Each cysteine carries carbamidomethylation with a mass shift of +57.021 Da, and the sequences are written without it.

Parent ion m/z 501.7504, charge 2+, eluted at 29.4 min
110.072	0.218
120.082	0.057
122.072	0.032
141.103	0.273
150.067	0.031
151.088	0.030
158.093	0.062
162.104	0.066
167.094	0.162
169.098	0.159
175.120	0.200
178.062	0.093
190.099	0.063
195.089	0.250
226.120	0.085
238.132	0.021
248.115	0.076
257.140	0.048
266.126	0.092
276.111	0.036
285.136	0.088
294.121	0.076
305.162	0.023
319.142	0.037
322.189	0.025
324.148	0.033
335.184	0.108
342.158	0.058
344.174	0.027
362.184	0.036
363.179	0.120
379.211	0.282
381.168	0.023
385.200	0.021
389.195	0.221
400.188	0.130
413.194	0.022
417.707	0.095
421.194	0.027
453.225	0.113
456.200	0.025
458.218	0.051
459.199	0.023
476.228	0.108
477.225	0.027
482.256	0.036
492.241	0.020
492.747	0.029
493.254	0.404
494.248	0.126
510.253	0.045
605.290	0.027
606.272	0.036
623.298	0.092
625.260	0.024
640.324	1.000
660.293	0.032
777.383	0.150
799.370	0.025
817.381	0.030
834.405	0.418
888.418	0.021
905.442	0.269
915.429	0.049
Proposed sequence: PAGHFNGFR
Reliability: very high, 99%
Molecular formula: C46H63N15O11
Calculated monoisotopic mass: 1001.4831 Da
Backbone bonds with an ion: 8 of 8
Protein's organism: Homo sapiens
Precursor neutral mass: 1001.486 Da
Ion assignments:
110.072 → imm H
120.082 → imm F
141.103 → a2
151.088 → b2-H2O
158.093 → y1-NH3
167.094 → int(GH-CO)
169.098 → b2
175.120 → y1
195.089 → int(GH)
226.120 → b3
257.140 → int(HF-CO)
266.126 → int(AGH)
285.136 → int(HF)
305.162 → y2-NH3
319.142 → int(FNG)
322.189 → y2
335.184 → a4
342.158 → int(GHF)
362.184 → y3-NH3
363.179 → b4
379.211 → y3
389.195 → y6++
413.194 → int(AGHF)
417.707 → y7++
453.225 → y8++
456.200 → int(GHFN)
476.228 → y4-NH3
482.256 → a5
492.241 → b5-H2O
492.747 → p-H2O++
493.254 → y4
510.253 → b5
623.298 → y5-NH3
640.324 → y5
777.383 → y6
817.381 → y7-NH3
834.405 → y7
888.418 → y8-NH3
905.442 → y8

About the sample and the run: Derived from Homo sapiens. These are HCD spectra.